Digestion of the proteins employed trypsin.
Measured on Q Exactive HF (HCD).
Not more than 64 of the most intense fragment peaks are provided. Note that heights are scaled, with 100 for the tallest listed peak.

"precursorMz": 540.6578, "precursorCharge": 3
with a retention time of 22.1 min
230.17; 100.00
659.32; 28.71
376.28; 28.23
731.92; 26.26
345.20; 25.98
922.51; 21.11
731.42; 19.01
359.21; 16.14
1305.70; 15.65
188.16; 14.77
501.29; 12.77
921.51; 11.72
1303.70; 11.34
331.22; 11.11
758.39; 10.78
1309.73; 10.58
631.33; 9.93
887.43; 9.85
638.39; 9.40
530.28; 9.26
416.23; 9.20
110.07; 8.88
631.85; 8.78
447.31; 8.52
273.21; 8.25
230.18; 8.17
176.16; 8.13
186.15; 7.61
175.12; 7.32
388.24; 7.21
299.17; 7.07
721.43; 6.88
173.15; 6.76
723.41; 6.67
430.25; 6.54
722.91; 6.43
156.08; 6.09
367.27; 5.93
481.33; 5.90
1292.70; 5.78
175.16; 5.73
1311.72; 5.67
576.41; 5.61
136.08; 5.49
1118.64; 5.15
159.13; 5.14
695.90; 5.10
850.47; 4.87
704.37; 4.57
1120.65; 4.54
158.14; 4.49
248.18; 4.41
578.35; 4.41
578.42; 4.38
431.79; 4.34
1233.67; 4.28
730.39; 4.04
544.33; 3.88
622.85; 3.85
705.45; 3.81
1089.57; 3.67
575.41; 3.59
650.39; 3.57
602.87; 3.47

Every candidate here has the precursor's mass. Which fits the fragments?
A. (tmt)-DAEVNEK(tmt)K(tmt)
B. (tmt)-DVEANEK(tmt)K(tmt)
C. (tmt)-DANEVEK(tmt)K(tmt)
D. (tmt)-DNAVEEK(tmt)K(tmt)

Answer: C
The matched b and y ions number 10 for A, 8 for B, 13 for C and 9 for D.

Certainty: 0.99
Identified fragments:
ion	m/z
whole tag	230.17
b1	345.20
y2++	367.27
y1	376.28
a2	388.24
b2	416.23
y3++	431.79
y4++	481.33
b3	530.28
y6++	602.87
b7++	622.85
a4	631.33
y7++	638.39
b4	659.32
a5	730.39
b5	758.39
b6	887.43